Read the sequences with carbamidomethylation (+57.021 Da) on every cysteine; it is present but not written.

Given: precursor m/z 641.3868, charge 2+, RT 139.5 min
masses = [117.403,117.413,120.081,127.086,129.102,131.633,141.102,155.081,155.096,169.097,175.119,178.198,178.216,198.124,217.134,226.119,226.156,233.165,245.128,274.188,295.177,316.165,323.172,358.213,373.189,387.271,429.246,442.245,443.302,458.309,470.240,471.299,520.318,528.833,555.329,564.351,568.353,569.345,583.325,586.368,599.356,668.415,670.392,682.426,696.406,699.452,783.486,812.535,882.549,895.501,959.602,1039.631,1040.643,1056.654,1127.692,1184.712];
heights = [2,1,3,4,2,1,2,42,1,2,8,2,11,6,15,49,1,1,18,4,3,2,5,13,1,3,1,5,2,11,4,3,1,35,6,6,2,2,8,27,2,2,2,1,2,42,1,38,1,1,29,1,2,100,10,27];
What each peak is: 175.119 is y1 +R, 274.188 is y2 +V, 387.271 is y3 +L, 458.309 is y4 +A, 586.368 is y5 +Q, 699.452 is y6 +L, 812.535 is y7 +L, 959.602 is y8 +F, 1056.654 is y9 +P, 528.833 is y9^2+, 1127.692 is y10 +A, 564.351 is y10^2+, 1184.712 is y11 +G, 155.081 is b2 +PG, 226.119 is b3 +A, 323.172 is b4 +P, 470.240 is b5 +F, 583.325 is b6 +L, 696.406 is b7 +L, 895.501 is b9 +QA, 569.345 is y5-NH3, 682.426 is y6-NH3, 1039.631 is y9-NH3, 520.318 is y9-NH3^2+, 127.086 is a2, 198.124 is a3, 295.177 is a4, 442.245 is a5, 555.329 is a6, 668.415 is a7, 141.102 is int(AP-CO), 169.097 is int(AP), 217.134 is int(PF-CO), 245.128 is int(PF), 316.165 is int(APF), 358.213 is int(PFL), 373.189 is int(GAPF), 429.246 is int(APFL), 471.299 is int(PFLL), 599.356 is int(PFLLQ), 670.392 is int(PFLLQA), 120.081 is F immonium, 1040.643 is y9-NH3 13C
Possible peptides:
1. PGAPFLLQALVR - high
Share of listed intensity explained: 95%
Observed mass: 1280.759 Da

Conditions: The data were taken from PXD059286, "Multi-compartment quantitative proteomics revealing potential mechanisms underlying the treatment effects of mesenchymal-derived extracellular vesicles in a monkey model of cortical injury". Organism: Macaca mulatta. Sample details: material: depleted plasma; health: cortical injury of primary motor cortex; time: 14 days after injury (before second infusion). Digestion enzyme: trypsin. Which instrument and fragmentation? Orbitrap Fusion Lumos and HCD.